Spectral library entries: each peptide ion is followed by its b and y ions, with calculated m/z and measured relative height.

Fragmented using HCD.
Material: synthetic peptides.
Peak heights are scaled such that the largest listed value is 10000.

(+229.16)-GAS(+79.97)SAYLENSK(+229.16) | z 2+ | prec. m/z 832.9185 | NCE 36
287.192 7402 <b1>
358.229 8198 <b2>
376.276 8799 <y1>
463.308 7998 <y2>
525.227 400 <b3>
577.351 10000 <y3>
612.259 300 <b4>
683.296 600 <b5>
706.393 6899 <y4>
819.477 5601 <y5>
846.360 1000 <b6>
959.444 400 <b7>
982.541 4199 <y6>
1053.578 1700 <y7>
1140.610 2500 <y8>

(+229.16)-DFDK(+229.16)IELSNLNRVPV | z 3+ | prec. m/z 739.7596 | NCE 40
215.139 10000 <y2>
314.207 400 <y3>
345.197 6499 <b1>
470.309 700 <y4>
482.779 3899 <b4^2>
492.266 1300 <b2>
539.321 3000 <b5^2>
584.352 1000 <y5>
603.842 7900 <b6^2>
607.292 8999 <b3>
660.384 2700 <b7^2>
697.436 900 <y6>
703.900 2000 <b8^2>
760.922 5400 <b9^2>
805.993 2800 <y12^2>
811.478 1000 <y7>
817.464 1000 <b10^2>
863.507 400 <y13^2>
874.485 2500 <b11^2>
898.510 2100 <y8>
937.041 1200 <y14^2>
952.536 200 <b12^2>
964.550 200 <b4>
1011.595 1899 <y9>
1140.637 1700 <y10>
1206.677 300 <b6>
1253.721 900 <y11>

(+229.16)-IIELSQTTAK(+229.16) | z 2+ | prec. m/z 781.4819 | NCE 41
343.254 10000 <b1>
376.276 4500 <y1>
447.313 3000 <y2>
456.338 4600 <b2>
548.361 2400 <y3>
585.381 8501 <b3>
649.408 2100 <y4>
698.465 2500 <b4>
777.467 900 <y5>
785.497 1500 <b5>
864.499 1801 <y6>
913.556 900 <b6>
977.583 1000 <y7>
1014.603 500 <b7>
1106.625 600 <y8>
1115.651 200 <b8>
1219.710 600 <y9>

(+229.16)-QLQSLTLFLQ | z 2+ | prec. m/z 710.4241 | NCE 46
147.076 6099 <y1>
260.160 1700 <y2>
358.229 7002 <b1>
471.313 6201 <b2>
599.371 8701 <b3>
686.403 10000 <b4>
799.488 4600 <b5>
900.535 4700 <b6>
1013.619 400 <b7>

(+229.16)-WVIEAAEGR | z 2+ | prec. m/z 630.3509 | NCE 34
175.119 2400 <y1>
232.140 10000 <y2>
361.183 400 <y3>
416.250 5698 <b1>
432.220 500 <y4>
503.257 4600 <y5>
515.318 4900 <b2>
628.402 3301 <b3>
632.300 1899 <y6>
745.384 4399 <y7>
757.445 5898 <b4>
828.482 4099 <b5>
844.452 6602 <y8>
899.519 3999 <b6>
1028.561 4800 <b7>
1085.583 1500 <b8>

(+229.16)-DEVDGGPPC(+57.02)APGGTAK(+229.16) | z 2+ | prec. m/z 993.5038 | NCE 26
345.197 1300 <b1>
376.276 1801 <y1>
447.313 800 <y2>
474.240 1200 <b2>
548.361 400 <y3>
573.308 1600 <b3>
592.818 1400 <y10^2>
605.382 400 <y4>
662.403 300 <y5>
688.335 10000 <b4>
745.357 1200 <b5>
759.456 6099 <y6>
802.378 4199 <b6>
830.493 1300 <y7>
899.431 700 <b7>
990.524 200 <y8>
1087.577 700 <y9>
1156.514 800 <b9>
1184.630 2400 <y10>
1227.551 2700 <b10>
1241.651 600 <y11>
1298.672 4500 <y12>
1381.625 100 <b12>
1413.699 700 <y13>
1438.647 100 <b13>
1512.768 200 <y14>
1610.732 300 <b15>
1641.810 200 <y15>

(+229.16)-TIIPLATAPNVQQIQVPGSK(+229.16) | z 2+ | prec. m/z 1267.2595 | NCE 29
331.218 476 <b1>
376.276 476 <y1>
444.302 2380 <b2>
557.386 7617 <b3>
617.382 10000 <y4>
716.450 1428 <y5>
767.523 952 <b5>
838.560 1428 <b6>
844.509 1428 <y6>
939.608 1666 <b7>
957.593 714 <y7>
989.070 1190 <y17^2>
1010.645 3333 <b8>
1085.652 476 <y8>
1213.710 714 <y9>
1221.740 238 <b10>
1320.809 714 <b11>
1448.867 476 <b12>
1523.874 3096 <y12>
1576.926 476 <b13>
1594.911 714 <y13>
1690.010 476 <b14>
1695.959 714 <y14>
1766.996 476 <y15>
1818.069 714 <b15>
1917.137 1666 <b16>
1977.133 1904 <y17>

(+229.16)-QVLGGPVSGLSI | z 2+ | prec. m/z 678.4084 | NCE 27
132.102 682 <y1>
219.134 8862 <y2>
332.218 568 <y3>
358.229 455 <b1>
389.239 341 <y4>
457.297 1478 <b2>
476.271 2272 <y5>
570.381 3183 <b3>
627.403 1819 <b4>
672.393 682 <y7>
684.424 9090 <b5>
781.477 341 <b6>
786.436 341 <y9>
880.545 8979 <b7>
899.520 341 <y10>
967.577 3296 <b8>
1024.599 10000 <b9>
1137.683 3069 <b10>

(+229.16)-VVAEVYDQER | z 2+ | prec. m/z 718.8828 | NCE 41
175.119 6201 <y1>
304.162 700 <y2>
329.239 6699 <b1>
428.307 3701 <b2>
432.220 10000 <y3>
499.344 2700 <b3>
547.247 800 <y4>
628.387 8198 <b4>
710.310 700 <y5>
727.455 4099 <b5>
809.379 1899 <y6>
890.518 600 <b6>
938.421 800 <y7>
1005.545 2100 <b7>
1009.458 2300 <y8>
1108.527 3101 <y9>
1133.604 200 <b8>
1262.647 500 <b9>

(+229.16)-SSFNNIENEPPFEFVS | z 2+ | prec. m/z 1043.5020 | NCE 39
205.118 300 <y2>
317.202 1400 <b1>
404.234 1700 <b2>
551.303 1899 <b3>
665.346 3701 <b4>
725.350 200 <y6>
779.389 10000 <b5>
822.403 3501 <y7>
892.473 5400 <b6>
1021.515 4800 <b7>
1135.558 4500 <b8>
1264.601 6802 <b9>
1361.653 200 <b10>

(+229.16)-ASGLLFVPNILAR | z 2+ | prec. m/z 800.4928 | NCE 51
175.119 4700 <y1>
246.156 800 <y2>
301.207 2400 <b1>
342.214 600 <y6^2>
359.240 400 <y3>
388.239 2300 <b2>
445.261 6201 <b3>
472.324 300 <y4>
558.345 10000 <b4>
586.367 100 <y5>
671.429 7300 <b5>
683.420 1000 <y6>
782.488 200 <y7>
818.497 2400 <b6>
917.566 400 <b7>
929.557 100 <y8>
1042.641 100 <y9>

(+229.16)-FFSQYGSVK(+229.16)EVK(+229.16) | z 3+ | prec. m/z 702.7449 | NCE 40
376.276 8701 <y1>
377.239 10000 <b1>
475.344 5698 <y2>
481.326 2000 <y4^2>
524.307 5000 <b2>
530.860 1200 <y5^2>
574.376 1300 <y6^2>
602.887 2600 <y7^2>
604.387 4600 <y3>
611.339 3701 <b3>
684.419 2800 <y8^2>
739.398 5898 <b4>
748.448 1200 <y9^2>
751.924 1700 <b9^2>
791.964 3401 <y10^2>
816.445 3201 <b10^2>
865.498 3999 <y11^2>
902.461 2400 <b5>
959.482 2100 <b6>
1046.514 2900 <b7>
1060.713 700 <y5>
1145.583 1700 <b8>
1147.745 600 <y6>
1204.767 2300 <y7>
1367.830 1400 <y8>
1495.888 200 <y9>
1582.921 300 <y10>

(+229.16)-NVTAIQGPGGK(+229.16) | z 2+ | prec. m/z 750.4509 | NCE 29
344.213 3000 <b1>
376.276 1400 <y1>
433.297 600 <y2>
443.282 4299 <b2>
544.329 3501 <b3>
587.371 4600 <y4>
615.366 4299 <b4>
644.393 9102 <y5>
728.450 10000 <b5>
772.451 6499 <y6>
856.509 7100 <b6>
885.536 3401 <y7>
913.530 2900 <b7>
956.573 2800 <y8>
1057.620 5400 <y9>
1156.689 1801 <y10>

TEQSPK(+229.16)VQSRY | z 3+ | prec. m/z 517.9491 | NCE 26
182.081 100 <y1>
231.098 1899 <b2>
359.156 500 <b3>
425.214 600 <y3>
446.188 500 <b4>
500.287 200 <b7^2>
505.303 200 <y6^2>
553.273 800 <y4>
553.830 6299 <y7^2>
564.317 100 <b8^2>
597.346 5898 <y8^2>
661.375 10000 <y9^2>
725.896 600 <y10^2>